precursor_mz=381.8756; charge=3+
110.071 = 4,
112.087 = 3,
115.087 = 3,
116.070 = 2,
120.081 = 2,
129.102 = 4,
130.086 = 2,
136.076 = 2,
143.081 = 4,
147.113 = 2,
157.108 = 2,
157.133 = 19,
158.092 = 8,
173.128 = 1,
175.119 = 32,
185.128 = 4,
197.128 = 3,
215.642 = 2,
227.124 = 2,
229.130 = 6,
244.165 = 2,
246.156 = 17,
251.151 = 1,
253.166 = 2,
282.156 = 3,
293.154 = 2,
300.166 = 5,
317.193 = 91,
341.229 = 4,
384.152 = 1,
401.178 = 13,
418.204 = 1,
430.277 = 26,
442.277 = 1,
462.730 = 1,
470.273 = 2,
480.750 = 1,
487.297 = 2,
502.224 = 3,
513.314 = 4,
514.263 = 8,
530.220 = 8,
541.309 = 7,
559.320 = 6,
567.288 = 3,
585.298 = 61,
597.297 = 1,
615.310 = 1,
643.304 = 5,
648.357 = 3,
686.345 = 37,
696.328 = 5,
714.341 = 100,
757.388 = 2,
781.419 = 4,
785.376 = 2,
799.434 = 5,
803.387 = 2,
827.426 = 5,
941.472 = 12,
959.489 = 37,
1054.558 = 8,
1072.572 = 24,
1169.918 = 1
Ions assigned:
112.087	Imm-R-NH3
115.087	int. AA-CO
143.081	int. AA
157.108	y1-H2O
157.133	a2
158.092	y1-NH3
175.119	y1
185.128	b2
215.642	y4++
227.124	b4-NH3++
229.130	y2-NH3
246.156	y2
293.154	b5++
300.166	y3-NH3
317.193	y3
341.229	b3
401.178	int. RED
430.277	y4
442.277	a4
470.273	b4
514.263	int. IRED
530.220	int. REDE
541.309	y5-H2O
559.320	y5
567.288	b5-H2O
585.298	b5
686.345	a6
696.328	b6-H2O
714.341	b6
785.376	y7-H2O
799.434	a7
803.387	y7
827.426	b7
941.472	y8-H2O
959.489	y8
1054.558	y9-H2O
1072.572	y9
Leading candidate: AIREDEIAAR
ID confidence: firm, 99%
Modifications: none
Formula: C47H82N16O17
Theoretical neutral mass: 1142.6044 Da
Intensity explained: 90%
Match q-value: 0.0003

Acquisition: Protein digestion was performed with trypsin. MS instrument: Orbitrap Exploris 480.